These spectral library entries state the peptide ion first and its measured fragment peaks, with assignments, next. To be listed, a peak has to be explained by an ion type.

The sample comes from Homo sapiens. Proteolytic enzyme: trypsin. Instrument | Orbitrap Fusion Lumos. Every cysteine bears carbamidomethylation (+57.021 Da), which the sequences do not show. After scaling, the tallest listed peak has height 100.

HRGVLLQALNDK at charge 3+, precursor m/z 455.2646
110.071	19	imm. H
129.102	53	y1-H2O
262.140	31	y2
282.174	86	b5++
376.182	47	y3
402.745	51	b7++
450.258	71	b4
535.344	27	a5
560.305	56	y5
563.344	100	b5
671.337	37	y6-NH3
676.427	30	b6
688.364	27	y6
801.446	25	y7
Assignment confidence: very strong, 99%